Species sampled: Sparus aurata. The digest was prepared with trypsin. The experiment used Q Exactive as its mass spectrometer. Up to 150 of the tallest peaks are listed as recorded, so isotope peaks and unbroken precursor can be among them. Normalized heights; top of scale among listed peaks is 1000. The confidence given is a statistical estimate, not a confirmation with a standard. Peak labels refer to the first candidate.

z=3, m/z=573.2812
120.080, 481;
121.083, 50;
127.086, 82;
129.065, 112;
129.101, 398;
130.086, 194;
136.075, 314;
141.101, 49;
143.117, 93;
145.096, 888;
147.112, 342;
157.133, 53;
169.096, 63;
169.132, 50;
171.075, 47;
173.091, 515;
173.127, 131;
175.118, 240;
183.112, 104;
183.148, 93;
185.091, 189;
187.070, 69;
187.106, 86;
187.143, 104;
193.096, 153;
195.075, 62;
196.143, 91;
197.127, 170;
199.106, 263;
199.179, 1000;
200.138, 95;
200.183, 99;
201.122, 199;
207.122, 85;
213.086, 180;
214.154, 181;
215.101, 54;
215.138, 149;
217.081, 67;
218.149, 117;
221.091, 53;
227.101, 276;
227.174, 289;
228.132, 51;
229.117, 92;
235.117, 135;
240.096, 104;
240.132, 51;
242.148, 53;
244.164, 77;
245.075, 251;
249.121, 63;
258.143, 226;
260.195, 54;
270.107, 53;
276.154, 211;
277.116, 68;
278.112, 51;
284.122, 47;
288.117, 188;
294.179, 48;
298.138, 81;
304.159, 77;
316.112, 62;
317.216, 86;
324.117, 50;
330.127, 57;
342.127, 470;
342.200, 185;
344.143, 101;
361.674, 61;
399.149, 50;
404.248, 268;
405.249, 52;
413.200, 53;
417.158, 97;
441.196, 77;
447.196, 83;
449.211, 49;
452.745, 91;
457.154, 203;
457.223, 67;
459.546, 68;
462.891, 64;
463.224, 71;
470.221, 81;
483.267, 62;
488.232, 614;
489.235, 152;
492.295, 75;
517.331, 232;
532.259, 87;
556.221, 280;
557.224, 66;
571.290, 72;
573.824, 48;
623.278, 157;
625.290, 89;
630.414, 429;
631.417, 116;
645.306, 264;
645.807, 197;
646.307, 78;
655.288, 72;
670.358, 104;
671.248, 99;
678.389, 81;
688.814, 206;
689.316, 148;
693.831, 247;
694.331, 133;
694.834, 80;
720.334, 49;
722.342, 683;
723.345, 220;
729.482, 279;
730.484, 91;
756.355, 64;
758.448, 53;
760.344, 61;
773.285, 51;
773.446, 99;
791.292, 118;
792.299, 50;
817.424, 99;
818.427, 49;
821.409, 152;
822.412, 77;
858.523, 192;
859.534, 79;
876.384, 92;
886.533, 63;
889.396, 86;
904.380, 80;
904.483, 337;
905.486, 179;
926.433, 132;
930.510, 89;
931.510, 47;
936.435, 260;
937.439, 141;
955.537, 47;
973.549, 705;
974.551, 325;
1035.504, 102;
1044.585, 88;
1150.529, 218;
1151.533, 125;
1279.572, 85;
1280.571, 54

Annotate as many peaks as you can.
147.11: y1
276.15: y2
488.23: y4
625.29: y5
722.34: y6
361.67: y6^2
821.41: y7
936.44: y8
1035.50: y9
1150.53: y10
1279.57: y11
688.81: y12^2
459.55: y12^3
227.17: b2
342.20: b3
129.10: y1-H2O
130.09: y1-NH3
258.14: y2-H2O
470.22: y4-H2O
199.18: a2
324.12: int DPE-H2O
330.13: int DVD
342.13: int DPE
344.14: int EDV
441.20: int PEDV
447.20: int PHPD
449.21: int DVPH
457.15: int DPED
556.22: int PEDVD
655.29: int PEDVDV
200.18: a2 isotope
489.24: y4 isotope
557.22: int PEDVD isotope
689.32: y12^2 isotope
723.35: y6 isotope
822.41: y7 isotope
937.44: y8 isotope
1151.53: y10 isotope
1280.57: y11 isotope

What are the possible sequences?
LLDPEDVDVPHPDEK
Match probability: 0.99
Other candidates: -
Another precursor seems to contribute: TADEVLISGIK/2 at m/z 573.32, with b2 173.09, y2 260.20, b3 288.12, y3 317.22, y4 404.25, b4 417.16, y5 517.33, y6 630.41, y7 729.48, y8 858.52, y9 973.55, y10 1044.59